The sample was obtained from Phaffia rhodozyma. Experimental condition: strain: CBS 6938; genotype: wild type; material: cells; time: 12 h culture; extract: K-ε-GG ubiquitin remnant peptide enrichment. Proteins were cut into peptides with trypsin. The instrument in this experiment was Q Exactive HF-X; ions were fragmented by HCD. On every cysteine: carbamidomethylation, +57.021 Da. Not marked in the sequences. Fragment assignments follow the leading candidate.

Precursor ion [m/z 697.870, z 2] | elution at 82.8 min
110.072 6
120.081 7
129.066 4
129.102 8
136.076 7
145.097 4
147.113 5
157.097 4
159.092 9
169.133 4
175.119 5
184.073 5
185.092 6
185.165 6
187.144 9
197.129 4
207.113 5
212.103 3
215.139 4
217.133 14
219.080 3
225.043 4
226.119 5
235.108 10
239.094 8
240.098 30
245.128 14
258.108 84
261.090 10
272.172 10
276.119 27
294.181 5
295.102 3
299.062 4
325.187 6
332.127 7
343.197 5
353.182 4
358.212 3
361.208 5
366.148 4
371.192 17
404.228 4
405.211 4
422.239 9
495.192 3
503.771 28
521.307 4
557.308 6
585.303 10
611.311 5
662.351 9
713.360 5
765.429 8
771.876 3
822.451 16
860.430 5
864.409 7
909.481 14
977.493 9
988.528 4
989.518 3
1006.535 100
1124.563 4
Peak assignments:
147.113  y1 +K
294.181  y2 +F
422.239  y3 +Q
521.307  y4 +V
765.429  y6 +PF
822.451  y7 +G
909.481  y8 +S
1006.535  y9 +P
503.771  y9++
276.119  b3 +SST
129.102  y1-H2O
404.228  y3-H2O
405.211  y3-NH3
988.528  y9-H2O
258.108  b3-H2O
371.192  b4-H2O
157.097  internal PS-CO
185.092  internal PS
187.144  internal TL-CO
197.129  internal TL-H2O
215.139  internal TL
217.133  internal PF-CO
245.128  internal PF
585.303  internal PSGPFV
120.081  immonium F
Leading candidate: SSTLPSGPFVQFK
Assignment confidence: firm, 99%
Calculated monoisotopic mass: 1393.7242 Da
Share of listed intensity explained: 63%
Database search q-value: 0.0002
Observed mass: 1393.725 Da
Order not fixed by the main ion series: S1-T3, P8-F9